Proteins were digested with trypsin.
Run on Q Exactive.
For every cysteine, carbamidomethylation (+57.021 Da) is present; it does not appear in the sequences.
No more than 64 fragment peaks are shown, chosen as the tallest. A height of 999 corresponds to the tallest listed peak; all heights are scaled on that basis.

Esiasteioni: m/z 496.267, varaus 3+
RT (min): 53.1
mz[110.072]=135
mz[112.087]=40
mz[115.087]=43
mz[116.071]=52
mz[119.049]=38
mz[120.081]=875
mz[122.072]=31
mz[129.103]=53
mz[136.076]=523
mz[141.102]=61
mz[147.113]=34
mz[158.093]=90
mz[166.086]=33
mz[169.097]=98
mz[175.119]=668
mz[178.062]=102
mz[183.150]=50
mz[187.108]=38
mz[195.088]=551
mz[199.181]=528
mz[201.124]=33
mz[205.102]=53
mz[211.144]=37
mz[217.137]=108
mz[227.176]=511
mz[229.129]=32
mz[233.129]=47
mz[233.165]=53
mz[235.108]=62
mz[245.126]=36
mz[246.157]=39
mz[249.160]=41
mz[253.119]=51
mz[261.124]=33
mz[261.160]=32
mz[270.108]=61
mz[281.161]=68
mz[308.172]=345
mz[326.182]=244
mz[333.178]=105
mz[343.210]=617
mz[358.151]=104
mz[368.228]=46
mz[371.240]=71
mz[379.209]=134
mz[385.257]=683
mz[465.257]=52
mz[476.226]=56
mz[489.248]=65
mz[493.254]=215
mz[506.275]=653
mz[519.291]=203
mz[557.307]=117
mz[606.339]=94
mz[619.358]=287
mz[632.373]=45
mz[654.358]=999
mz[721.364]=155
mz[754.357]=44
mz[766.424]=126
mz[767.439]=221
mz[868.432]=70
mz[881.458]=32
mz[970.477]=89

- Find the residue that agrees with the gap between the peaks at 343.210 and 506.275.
  For a gap of 163.065, the match is tyrosine (Y), with residue mass 163.063.

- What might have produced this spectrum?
  GHLANIDFLYPAR
How sure: 0.99
Other candidates: none

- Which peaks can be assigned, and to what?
  110.07 imm H | 112.09 imm R-NH3 | 120.08 imm F | 136.08 imm Y | 141.10 internal-PA-CO | 158.09 y1-NH3 | 169.10 internal-PA | 175.12 y1 | 195.09 b2 | 229.13 y2-NH3 | 233.13 internal-YP-CO | 233.17 internal-FL-CO | 245.13 y4-NH3²⁺ | 246.16 y2 | 261.12 internal-YP | 261.16 internal-FL | 308.17 b3 | 326.18 y3-NH3 | 343.21 y3 | 379.21 b4 | 465.26 a5 | 476.23 b5-NH3 | 489.25 y4-NH3 | 493.25 b5 | 506.28 y4 | 606.34 b6 | 619.36 y5 | 721.36 b7 | 766.42 y6 | 868.43 b8 | 881.46 y7